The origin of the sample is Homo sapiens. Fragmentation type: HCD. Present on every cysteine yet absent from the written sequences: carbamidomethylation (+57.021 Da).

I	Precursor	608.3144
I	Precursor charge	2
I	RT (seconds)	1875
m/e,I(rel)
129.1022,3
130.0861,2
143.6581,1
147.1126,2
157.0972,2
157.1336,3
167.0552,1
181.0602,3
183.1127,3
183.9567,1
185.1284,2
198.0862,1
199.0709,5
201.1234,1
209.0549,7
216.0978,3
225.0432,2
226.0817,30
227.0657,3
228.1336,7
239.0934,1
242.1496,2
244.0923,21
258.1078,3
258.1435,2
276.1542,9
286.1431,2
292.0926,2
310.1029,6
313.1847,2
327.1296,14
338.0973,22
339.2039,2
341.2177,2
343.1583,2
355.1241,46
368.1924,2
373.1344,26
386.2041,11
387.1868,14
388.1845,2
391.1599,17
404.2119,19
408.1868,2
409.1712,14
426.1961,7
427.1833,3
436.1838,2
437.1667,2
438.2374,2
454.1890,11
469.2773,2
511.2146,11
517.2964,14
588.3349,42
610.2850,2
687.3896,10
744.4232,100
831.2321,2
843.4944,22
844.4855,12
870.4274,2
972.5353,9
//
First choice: ENEVGVAIQEK
Confidence: 99%
PTMs: none; Calculated monoisotopic mass: 1214.6143 Da; Precursor error: -0.0 ppm; Matched intensity: 73%; Cleavages seen: 8 of 10; From protein: Aldo-keto reductase family 1 member B1 (AKR1B1, P15121); Protein's organism: Homo sapiens
Fragment assignments: 129.10 y1-H2O+ | 130.09 y1-NH3+ | 147.11 y1+ | 157.10 VG internal | 157.13 AI-CO internal | 185.13 AI internal | 216.10 a2+ | 226.08 b2-H2O+ | 227.07 b2-NH3+ | 228.13 GVA internal | 242.15 IQ internal | 244.09 b2+ | 258.11 QE internal | 258.14 y2-H2O+ | 276.15 y2+ | 313.18 AIQ internal | 341.22 GVAI internal | 343.16 NEV internal | 355.12 b3-H2O+ | 373.13 b3+ | 386.20 y3-H2O+ | 387.19 y3-NH3+ | 404.21 y3+ | 454.19 b4-H2O+ | 511.21 b5-H2O+ | 517.30 y4+ | 588.33 y5+ | 610.29 b6-H2O+ | 744.42 y7+ | 843.49 y8+ | 972.54 y9+